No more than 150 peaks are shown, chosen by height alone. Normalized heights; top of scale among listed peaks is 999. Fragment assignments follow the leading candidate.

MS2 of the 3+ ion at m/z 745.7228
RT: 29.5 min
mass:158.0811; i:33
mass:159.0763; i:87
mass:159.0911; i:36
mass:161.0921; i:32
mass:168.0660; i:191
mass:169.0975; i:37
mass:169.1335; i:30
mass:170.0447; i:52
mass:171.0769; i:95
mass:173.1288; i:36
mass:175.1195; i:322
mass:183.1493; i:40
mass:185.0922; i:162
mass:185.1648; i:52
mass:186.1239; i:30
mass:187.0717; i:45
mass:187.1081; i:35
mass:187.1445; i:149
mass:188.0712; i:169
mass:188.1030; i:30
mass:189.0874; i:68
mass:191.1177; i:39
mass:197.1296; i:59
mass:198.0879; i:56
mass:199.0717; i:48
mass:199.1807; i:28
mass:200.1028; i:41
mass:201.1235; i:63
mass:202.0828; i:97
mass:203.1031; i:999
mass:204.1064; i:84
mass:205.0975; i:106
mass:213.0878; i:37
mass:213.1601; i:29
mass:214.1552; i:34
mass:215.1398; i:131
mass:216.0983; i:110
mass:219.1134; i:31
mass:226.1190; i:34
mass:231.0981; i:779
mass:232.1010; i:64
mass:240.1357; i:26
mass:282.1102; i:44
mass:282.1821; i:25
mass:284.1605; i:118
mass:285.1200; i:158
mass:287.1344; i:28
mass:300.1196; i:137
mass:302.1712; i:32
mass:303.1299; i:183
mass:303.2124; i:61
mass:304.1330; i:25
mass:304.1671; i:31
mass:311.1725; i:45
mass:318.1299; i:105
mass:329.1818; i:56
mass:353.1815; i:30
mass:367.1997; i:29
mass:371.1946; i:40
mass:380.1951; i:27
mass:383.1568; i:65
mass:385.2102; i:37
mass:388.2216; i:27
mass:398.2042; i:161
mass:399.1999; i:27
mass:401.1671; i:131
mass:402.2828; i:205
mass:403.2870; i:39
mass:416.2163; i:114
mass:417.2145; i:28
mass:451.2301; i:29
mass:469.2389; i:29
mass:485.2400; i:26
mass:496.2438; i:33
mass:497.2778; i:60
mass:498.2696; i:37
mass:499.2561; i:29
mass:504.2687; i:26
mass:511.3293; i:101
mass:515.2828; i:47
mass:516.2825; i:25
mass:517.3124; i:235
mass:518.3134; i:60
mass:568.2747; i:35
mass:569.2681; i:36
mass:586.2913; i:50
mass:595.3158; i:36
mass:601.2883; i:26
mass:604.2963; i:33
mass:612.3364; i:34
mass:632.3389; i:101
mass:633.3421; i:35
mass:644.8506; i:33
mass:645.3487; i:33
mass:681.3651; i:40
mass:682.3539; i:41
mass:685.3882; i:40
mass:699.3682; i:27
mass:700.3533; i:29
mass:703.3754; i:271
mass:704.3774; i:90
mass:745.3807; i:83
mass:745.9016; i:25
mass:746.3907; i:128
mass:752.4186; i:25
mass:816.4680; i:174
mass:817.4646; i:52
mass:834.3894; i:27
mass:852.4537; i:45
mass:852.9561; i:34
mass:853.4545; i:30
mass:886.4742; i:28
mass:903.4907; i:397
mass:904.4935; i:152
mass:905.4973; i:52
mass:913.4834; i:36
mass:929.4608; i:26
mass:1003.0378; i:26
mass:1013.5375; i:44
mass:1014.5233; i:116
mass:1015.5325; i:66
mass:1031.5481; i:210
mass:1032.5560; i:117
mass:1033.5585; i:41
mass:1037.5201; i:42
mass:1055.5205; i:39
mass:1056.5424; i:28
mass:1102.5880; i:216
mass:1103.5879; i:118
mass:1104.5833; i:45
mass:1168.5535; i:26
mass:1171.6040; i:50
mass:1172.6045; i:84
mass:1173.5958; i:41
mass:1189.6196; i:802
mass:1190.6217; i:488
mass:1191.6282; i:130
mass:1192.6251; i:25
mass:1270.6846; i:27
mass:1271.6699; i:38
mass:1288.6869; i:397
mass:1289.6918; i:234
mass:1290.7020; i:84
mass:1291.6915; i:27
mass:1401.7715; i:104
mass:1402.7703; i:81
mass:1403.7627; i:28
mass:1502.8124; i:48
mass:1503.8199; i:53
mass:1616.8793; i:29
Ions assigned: 159.0763 -> internal-SA | 161.0921 -> internal-ST-CO | 169.0975 -> internal-VS-H2O | 171.0769 -> internal-ST-H2O | 173.1288 -> internal-LS-CO | 175.1195 -> y1 | 185.1648 -> internal-LV-CO | 187.0717 -> internal-AD | 187.1081 -> internal-VS | 187.1445 -> internal-TL-CO | 188.1030 -> internal-NT-CO | 189.0874 -> internal-ST | 197.1296 -> internal-TL-H2O | 198.0879 -> internal-NT-H2O | 200.1028 -> internal-AQ | 201.1235 -> internal-LS | 202.0828 -> internal-SN | 203.1031 -> a2 | 204.1064 -> a2 isotope | 213.0878 -> b2-H2O | 213.1601 -> internal-LV | 215.1398 -> internal-TL | 216.0983 -> internal-NT | 231.0981 -> b2 | 232.1010 -> b2 isotope | 284.1605 -> internal-STL-H2O | 285.1200 -> internal-SNT-H2O | 287.1344 -> internal-SAQ | 300.1196 -> b3-H2O | 302.1712 -> internal-STL | 303.1299 -> internal-SNT | 303.2124 -> y2 | 304.1330 -> internal-SNT isotope | 311.1725 -> internal-NTL-H2O | 318.1299 -> b3 | 329.1818 -> internal-NTL | 401.1671 -> b4-H2O | 402.2828 -> y3 | 403.2870 -> y3 isotope | 416.2163 -> internal-TLSN | 517.3124 -> y4 | 518.3134 -> y4 isotope | 595.3158 -> y11²⁺ | 601.2883 -> b6-H2O | 632.3389 -> y5 | 633.3421 -> y5 isotope | 644.8506 -> y12²⁺ | 645.3487 -> y12²⁺ isotope | 703.3754 -> y6 | 704.3774 -> y6 isotope | 816.4680 -> y7 | 817.4646 -> y7 isotope | 834.3894 -> b8 | 852.4537 -> y16²⁺ | 852.9561 -> y16²⁺ isotope | 853.4545 -> y16²⁺ 2nd isotope | 886.4742 -> y8-NH3 | 903.4907 -> y8 | 904.4935 -> y8 isotope | 905.4973 -> y8 2nd isotope | 929.4608 -> b9-H2O | 1003.0378 -> y19²⁺ | 1013.5375 -> y9-H2O | 1014.5233 -> y9-NH3 | 1015.5325 -> y9-NH3 isotope | 1031.5481 -> y9 | 1032.5560 -> y9 isotope | 1033.5585 -> y9 2nd isotope | 1102.5880 -> y10 | 1103.5879 -> y10 isotope | 1104.5833 -> y10 2nd isotope | 1171.6040 -> y11-H2O | 1172.6045 -> y11-NH3 | 1189.6196 -> y11 | 1190.6217 -> y11 isotope | 1191.6282 -> y11 2nd isotope | 1192.6251 -> y11 3rd isotope | 1270.6846 -> y12-H2O | 1271.6699 -> y12-NH3 | 1288.6869 -> y12 | 1289.6918 -> y12 isotope | 1290.7020 -> y12 2nd isotope | 1401.7715 -> y13 | 1402.7703 -> y13 isotope | 1403.7627 -> y13 2nd isotope | 1502.8124 -> y14 | 1503.8199 -> y14 isotope | 1616.8793 -> y15
Candidate sequences: {"TESTLSNTLVSAQSLADDVKR": "99%"}
Precursor mass error: +3.4 ppm | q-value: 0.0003 | Neutral mass: 2234.147 Da | Order not shown by the fragments: T1-E2, T4-L5

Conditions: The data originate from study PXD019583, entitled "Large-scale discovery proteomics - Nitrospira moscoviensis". The sample was obtained from Nitrospira moscoviensis. The sample: strain: M-1; genome: NZ_CP011801.1; material: cells; medium: NOB mineral salts medium with nitrite; setting: membrane bioreactor, steady state; extract: membrane protein fraction (DDM solubilised). Digestion of the proteins employed trypsin. Spectra from Q Exactive.